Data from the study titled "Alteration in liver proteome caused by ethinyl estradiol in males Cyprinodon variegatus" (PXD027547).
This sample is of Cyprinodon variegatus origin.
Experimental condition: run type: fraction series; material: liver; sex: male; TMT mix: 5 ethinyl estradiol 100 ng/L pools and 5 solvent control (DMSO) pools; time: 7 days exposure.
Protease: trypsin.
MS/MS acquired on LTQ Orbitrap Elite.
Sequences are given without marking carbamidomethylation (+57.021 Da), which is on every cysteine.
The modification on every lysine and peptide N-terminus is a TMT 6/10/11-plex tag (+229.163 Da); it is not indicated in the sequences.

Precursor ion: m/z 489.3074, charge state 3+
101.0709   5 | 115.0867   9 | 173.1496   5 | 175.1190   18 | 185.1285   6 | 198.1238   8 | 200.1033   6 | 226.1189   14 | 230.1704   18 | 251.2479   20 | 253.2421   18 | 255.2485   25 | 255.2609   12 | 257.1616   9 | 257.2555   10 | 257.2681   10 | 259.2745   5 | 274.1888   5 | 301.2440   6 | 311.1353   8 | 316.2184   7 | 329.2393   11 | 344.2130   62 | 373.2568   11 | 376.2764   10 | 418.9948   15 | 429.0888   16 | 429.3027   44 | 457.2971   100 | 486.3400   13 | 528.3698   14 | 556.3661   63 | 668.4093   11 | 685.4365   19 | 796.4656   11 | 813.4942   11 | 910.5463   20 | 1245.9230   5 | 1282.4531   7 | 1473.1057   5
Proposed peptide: NLVPQQALVVR 99%
Chemical formula: C63[13C]4H117N18[15N]O17
Calculated mass: 1464.8979 Da
Mass error: +1.7 ppm
Explained intensity: 71%
Observed mass: 1464.900 Da
Ion assignments: {"101.0709": "imm Q", "175.1190": "y1", "185.1285": "internal AL", "198.1238": "internal PQ-CO", "200.1033": "internal QA", "226.1189": "internal PQ", "230.1704": "intact tag", "257.1616": "y2-NH3", "274.1888": "y2", "316.2184": "a1", "344.2130": "b1", "373.2568": "y3", "429.3027": "a2", "457.2971": "b2", "486.3400": "y4", "528.3698": "a3", "556.3661": "b3", "668.4093": "y6-NH3", "685.4365": "y6", "796.4656": "y7-NH3", "813.4942": "y7", "910.5463": "y8"}